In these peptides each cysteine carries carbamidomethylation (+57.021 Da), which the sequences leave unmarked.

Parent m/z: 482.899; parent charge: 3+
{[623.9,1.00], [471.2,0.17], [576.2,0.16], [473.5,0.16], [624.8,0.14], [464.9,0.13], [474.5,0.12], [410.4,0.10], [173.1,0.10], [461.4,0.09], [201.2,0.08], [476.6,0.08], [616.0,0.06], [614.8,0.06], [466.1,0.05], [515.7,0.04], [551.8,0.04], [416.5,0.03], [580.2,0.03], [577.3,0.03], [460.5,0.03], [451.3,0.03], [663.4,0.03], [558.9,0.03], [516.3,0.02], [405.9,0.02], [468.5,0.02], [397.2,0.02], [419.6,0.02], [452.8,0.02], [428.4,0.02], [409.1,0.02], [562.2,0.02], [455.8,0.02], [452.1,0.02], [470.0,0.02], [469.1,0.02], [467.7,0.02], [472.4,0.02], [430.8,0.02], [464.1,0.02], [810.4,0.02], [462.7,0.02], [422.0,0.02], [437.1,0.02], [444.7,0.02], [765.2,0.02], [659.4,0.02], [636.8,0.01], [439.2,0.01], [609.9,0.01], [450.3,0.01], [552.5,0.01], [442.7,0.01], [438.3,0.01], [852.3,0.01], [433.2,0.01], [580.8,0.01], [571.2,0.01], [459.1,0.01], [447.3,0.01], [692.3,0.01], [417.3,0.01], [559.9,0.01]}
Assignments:
551.8: y_9^2
623.9: y_11^2 +SG
410.4: y_11-18^3
173.1: a_2
201.2: b_2 or y_2-17
Top candidate: EASGY[+79.9663]KLAISEAK (0.35); or EASGYKLAIS[+79.9663]EAK (0.35)
Neutral mass: 1445.675 Da

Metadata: Sample: Mus musculus. The sample: strain: JAWS II; extract: TiO2 phosphopeptide enrichment. Acquisition instrument: LTQ Orbitrap Elite. Fragments were measured at unit resolution, so match them within 0.5 m/z.